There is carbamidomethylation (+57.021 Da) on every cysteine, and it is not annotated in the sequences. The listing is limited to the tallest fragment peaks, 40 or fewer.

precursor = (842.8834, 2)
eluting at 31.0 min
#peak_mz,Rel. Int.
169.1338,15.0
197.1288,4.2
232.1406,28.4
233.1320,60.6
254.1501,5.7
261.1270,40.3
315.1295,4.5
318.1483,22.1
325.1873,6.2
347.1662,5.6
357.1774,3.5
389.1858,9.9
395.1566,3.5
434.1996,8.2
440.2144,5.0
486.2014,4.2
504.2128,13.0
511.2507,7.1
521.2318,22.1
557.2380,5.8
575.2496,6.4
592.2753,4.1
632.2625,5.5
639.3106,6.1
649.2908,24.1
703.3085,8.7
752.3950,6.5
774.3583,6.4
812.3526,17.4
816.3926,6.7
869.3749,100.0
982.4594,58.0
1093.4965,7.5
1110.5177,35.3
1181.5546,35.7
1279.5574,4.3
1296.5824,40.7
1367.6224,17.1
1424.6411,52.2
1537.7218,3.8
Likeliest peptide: M(+15.99)LGADAQLGYQSSDGR (firm)
Mods: oxidation on M1
Elemental formula: C68H109N21O27S
Calculated mass: 1683.7522 Da
Mass error: -0.0 ppm
Matched intensity: 96%
Taxon: Cupriavidus necator
Order taken from the database: G15-R16
Labelled peaks: 232.1406 is y2, 347.1662 is y3, 434.1996 is y4, 521.2318 is y5, 649.2908 is y6, 812.3526 is y7, 869.3749 is y8, 982.4594 is y9, 1110.5177 is y10, 1181.5546 is y11, 1296.5824 is y12, 1367.6224 is y13, 1424.6411 is y14, 1537.7218 is y15, 261.1270 is b2, 318.1483 is b3, 389.1858 is b4, 504.2128 is b5, 575.2496 is b6, 703.3085 is b7, 816.3926 is b8, 632.2625 is y6-NH3, 1093.4965 is y10-NH3, 1279.5574 is y12-NH3, 197.1288 is b2-CH4SO, 254.1501 is b3-CH4SO, 325.1873 is b4-CH4SO, 440.2144 is b5-CH4SO, 486.2014 is b5-H2O, 511.2507 is b6-CH4SO, 557.2380 is b6-H2O, 639.3106 is b7-CH4SO, 752.3950 is b8-CH4SO, 233.1320 is a2, 315.1295 is internal DAQ, 357.1774 is internal LGAD

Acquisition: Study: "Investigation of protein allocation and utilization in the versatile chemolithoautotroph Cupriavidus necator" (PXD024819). Sample organism: Cupriavidus necator H16. Sample conditions: strain: H16 (DSM 428); genome: GCA_000009285.2; material: whole cells; setting: chemostat steady state; medium: minimal medium, ammonium limitation (fructose carbon source); dilution rate: 0.25 per hour. Peptides were generated by digestion with trypsin. Tandem mass spectra were obtained on Q Exactive HF by means of HCD fragmentation.